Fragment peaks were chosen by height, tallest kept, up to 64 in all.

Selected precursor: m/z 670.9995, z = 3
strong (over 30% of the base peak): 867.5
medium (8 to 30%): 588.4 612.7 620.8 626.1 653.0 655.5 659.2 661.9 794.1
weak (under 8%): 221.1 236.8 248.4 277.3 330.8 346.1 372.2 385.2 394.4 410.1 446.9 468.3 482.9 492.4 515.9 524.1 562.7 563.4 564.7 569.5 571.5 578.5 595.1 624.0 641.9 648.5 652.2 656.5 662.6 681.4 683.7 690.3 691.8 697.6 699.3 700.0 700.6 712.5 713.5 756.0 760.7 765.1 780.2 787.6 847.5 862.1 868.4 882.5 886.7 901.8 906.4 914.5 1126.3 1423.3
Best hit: TFQN[+0.9840]YTQQLVQAAQAGNK
Probability correct: 0.50
Lower-ranked matches: TFQ[+0.9840]NYTQQLVQAAQAGNK (confidence 0.20)
Observed mass: 2009.977 Da
Peak assignments for the leading candidate:
- a2, 221.1
- y4-NH3, 372.2
- b4, 492.4
- b9^2, 563.4
- y6, 588.4
- b10^2, 612.7
- b5, 655.5
- b5 13C, 656.5
- y7, 659.2
- b12^2, 712.5
- y14^2, 760.7
- y8, 787.6
- b15^2, 847.5

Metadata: The sample was obtained from Lactiplantibacillus plantarum WCFS1. Sample conditions: strain: WCFS1; material: culture supernatant proteins; medium: chemically defined medium; extract: TCA precipitation, SDS-PAGE gel slices; genotype: lgt deletion mutant; fraction: gel slice 5. Cleavage enzyme: trypsin. Acquisition details: instrument LTQ Orbitrap, fragmentation CID. Low-resolution MS/MS; allow 0.5 m/z on fragment masses.